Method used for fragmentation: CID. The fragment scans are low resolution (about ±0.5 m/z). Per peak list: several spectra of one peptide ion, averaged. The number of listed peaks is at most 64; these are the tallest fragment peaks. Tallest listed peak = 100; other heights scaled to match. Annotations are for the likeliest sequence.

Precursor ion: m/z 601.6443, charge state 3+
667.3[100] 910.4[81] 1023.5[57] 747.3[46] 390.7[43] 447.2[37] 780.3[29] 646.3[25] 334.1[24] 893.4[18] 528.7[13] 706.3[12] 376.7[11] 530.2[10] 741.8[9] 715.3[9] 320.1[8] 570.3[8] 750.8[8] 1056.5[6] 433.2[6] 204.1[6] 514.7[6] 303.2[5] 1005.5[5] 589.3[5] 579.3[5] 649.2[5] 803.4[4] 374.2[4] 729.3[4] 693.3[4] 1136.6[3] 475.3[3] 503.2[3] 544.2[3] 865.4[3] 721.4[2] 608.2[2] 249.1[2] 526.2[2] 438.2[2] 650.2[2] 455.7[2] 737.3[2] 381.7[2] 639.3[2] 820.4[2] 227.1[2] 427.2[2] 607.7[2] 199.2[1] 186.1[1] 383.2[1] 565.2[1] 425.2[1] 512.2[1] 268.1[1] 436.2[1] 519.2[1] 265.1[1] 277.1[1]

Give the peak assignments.
667.3 (b5) | 910.4 (y9) | 1023.5 (y10) | 747.3 (y8) | 390.7 (b6^2) | 447.2 (b7^2) | 780.3 (b6) | 646.3 (y7) | 334.1 (b5^2) | 893.4 (b7) | 528.7 (b8^2) | 706.3 (b12-H2O^2) | 530.2 (b4) | 741.8 (b13-H2O^2) | 715.3 (b12^2) | 570.3 (b9-H2O^2) | 750.8 (b13^2) | 1056.5 (b8) | 204.1 (y2) | 303.2 (y3) | 1005.5 (y10-H2O) | 589.3 (y6) | 579.3 (b9^2) | 649.2 (b5-H2O) | 729.3 (y8-H2O) | 1136.6 (y11) | 475.3 (y5) | 503.2 (y10-H2O^2) | 608.2 (b10^2) | 650.2 (b5-H2O isotope) | 268.1 (b2)

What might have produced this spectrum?
Q[-17.0265]RFDHILYTGNTAVGK
Chance of being right: 0.99
Runners-up: nothing close

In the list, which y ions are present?
y2, y3, y5, y6, y7, y8, y9, y10 and y11.

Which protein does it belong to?
Aldehyde dehydrogenase family 3 member A2 (Aldh3a2, P30839), residues 176 to 191.